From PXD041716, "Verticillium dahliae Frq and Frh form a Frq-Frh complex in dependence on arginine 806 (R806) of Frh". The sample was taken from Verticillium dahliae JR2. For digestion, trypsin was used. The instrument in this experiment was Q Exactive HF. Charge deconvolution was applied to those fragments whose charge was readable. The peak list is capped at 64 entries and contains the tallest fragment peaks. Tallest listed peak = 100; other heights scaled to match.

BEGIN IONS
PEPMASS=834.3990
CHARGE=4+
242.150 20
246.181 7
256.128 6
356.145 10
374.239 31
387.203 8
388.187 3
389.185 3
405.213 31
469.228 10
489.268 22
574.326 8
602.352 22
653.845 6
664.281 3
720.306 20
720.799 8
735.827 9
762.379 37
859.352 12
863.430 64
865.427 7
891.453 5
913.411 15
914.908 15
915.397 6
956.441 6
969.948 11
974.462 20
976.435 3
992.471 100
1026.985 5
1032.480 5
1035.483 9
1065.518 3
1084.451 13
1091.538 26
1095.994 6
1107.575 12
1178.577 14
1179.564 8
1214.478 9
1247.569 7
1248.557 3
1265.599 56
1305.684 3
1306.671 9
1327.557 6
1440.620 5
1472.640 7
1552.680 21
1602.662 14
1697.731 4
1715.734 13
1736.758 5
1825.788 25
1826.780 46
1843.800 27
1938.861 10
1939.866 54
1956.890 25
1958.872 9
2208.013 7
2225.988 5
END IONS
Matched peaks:
* 246.18 = y2
* 374.24 = y4
* 489.27 = y5
* 602.35 = y6
* 762.38 = y7
* 863.43 = y8
* 992.47 = y9
* 1091.54 = y10
* 1178.58 = y11
* 1265.60 = y12
* 242.15 = b2
* 405.21 = b3
* 1843.80 = b15
* 1956.89 = b16
* 1035.48 = b17++
* 974.46 = y9-H2O
* 387.20 = b3-H2O
* 388.19 = b3-NH3
* 735.83 = b12-H2O++
* 1697.73 = b14-NH3
* 1825.79 = b15-H2O
* 1826.78 = b15-NH3
* 913.41 = b15-H2O++
* 1938.86 = b16-H2O
* 1939.87 = b16-NH3
* 969.95 = b16-H2O++
* 1026.99 = b17-NH3++
* 1472.64 = b25-NH3++
* 356.15 = internal PEE
* 389.19 = internal YPQ
* 469.23 = internal PEEL
Potential peptides: {"QLYPQPGWHEHDPEELISSVETC[Carbamidomethyl]IDGAVK": "99%"}
Elemental formula: C147H220N38O49S
Theoretical neutral mass: 3333.5612 Da
Error: +1.7 ppm
Explained intensity: 73%
Protein match: glycerol kinase (BJF96_g3892, A0A2J8C735)
Location: 39-67
Taxon: Verticillium dahliae